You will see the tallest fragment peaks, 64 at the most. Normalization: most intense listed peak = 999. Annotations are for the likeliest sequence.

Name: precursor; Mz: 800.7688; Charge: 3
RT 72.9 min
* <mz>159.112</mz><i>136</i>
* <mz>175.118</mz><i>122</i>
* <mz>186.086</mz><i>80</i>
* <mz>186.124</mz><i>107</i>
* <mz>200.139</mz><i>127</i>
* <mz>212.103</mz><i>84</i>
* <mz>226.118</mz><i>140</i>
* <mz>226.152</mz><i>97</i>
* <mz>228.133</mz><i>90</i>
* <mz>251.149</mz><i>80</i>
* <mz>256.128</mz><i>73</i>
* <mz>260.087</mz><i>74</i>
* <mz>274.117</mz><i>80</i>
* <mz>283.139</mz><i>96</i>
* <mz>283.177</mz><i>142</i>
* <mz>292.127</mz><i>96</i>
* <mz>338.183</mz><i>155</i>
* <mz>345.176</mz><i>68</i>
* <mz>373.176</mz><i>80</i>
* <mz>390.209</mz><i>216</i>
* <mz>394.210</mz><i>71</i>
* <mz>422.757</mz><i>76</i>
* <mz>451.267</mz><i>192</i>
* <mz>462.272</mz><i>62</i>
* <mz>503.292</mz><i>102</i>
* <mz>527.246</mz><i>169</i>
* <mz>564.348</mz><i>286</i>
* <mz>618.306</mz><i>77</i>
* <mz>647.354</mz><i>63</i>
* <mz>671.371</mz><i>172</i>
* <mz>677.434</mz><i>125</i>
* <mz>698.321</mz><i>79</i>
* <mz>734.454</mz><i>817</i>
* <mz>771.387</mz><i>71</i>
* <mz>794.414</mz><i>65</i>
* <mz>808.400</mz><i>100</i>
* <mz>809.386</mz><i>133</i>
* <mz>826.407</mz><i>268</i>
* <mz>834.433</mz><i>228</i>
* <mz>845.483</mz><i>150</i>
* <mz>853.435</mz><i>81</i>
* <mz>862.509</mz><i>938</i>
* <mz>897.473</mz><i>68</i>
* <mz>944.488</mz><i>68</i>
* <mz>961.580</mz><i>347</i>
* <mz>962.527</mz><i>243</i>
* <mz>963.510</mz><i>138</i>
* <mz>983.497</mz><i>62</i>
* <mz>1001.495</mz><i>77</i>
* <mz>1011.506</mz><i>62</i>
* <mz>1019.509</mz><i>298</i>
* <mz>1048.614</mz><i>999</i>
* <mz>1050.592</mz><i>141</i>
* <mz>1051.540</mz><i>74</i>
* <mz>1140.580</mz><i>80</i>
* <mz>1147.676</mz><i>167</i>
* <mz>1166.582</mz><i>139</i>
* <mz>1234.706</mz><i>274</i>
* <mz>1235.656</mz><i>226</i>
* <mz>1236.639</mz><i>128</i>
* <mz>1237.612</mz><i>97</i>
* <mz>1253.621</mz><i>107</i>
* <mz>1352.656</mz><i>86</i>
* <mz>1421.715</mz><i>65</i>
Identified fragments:
m/z 175.12: y1 +R
m/z 338.18: y2 +Y
m/z 451.27: y3 +I
m/z 564.35: y4 +I
m/z 677.43: y5 +I
m/z 734.45: y6 +G
m/z 862.51: y7 +Q
m/z 961.58: y8 +V
m/z 1048.61: y9 +S
m/z 1147.68: y10 +V
m/z 1234.71: y11 +S
m/z 260.09: b3 +SDG
m/z 373.18: b4 +L
m/z 671.37: b7 +KGL
m/z 834.43: b8 +Y
m/z 1019.51: b10 +QG
m/z 1166.58: b11 +F
m/z 1253.62: b12 +S
m/z 845.48: y7-NH3
m/z 944.49: b9-H2O
m/z 1001.50: b10-H2O
m/z 618.31: b12-H2O++
m/z 1421.72: b14-H2O
m/z 853.44: b17-H2O++
m/z 345.18: a4
m/z 186.09: QG internal
m/z 186.12: KG internal
m/z 200.14: VQ-CO internal
m/z 228.13: VQ internal
m/z 292.13: YQ internal
m/z 462.27: KGLY internal
Top hit: SDGLKGLYQGFSVSVQGIIIYR
Reliability: near certain
Also possible: nothing close
Precursor mass error: -0.1 ppm | Cleavages seen: 16 of 21 | From protein: ADP/ATP translocase 1 (Slc25a4, P48962) | Protein positions: 167-188 | Species: Mus musculus | Neutral mass: 2399.285 Da

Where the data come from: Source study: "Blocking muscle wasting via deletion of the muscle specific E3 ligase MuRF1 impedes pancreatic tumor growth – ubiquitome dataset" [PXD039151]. Sample: Mus musculus. The protease here was trypsin. Instrument used: Orbitrap Fusion Lumos. Fragmentation used: HCD.